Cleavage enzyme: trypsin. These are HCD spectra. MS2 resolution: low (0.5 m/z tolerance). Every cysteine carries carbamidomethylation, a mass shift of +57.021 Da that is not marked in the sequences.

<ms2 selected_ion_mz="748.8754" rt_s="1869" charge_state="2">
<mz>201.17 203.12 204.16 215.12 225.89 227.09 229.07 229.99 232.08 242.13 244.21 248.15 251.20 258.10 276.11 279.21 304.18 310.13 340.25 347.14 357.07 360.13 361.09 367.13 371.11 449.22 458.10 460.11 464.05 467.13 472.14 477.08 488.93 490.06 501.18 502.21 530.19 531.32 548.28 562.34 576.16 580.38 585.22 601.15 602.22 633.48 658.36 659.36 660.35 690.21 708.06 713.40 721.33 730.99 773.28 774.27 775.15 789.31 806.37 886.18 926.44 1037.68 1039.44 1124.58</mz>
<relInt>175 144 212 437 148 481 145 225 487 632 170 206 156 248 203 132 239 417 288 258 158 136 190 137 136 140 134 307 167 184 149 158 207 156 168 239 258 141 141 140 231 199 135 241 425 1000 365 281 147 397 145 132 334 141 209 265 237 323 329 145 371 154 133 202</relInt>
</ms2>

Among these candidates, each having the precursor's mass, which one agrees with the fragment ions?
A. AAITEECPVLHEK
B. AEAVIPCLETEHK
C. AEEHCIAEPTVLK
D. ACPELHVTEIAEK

Option D, ACPELHVTEIAEK. The matched b and y ions number 4 for A, 3 for B, 6 for C and 16 for D.

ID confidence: very high
Assigned peaks: y2 276.11; y3 347.14; y4 460.11; y6 690.21; y7 789.31; y8 926.44; y9 1039.44; y11++ 633.48; y12++ 713.40; b2 232.08; b4 458.10; b6 708.06; y2-H2O 258.10; a2 204.16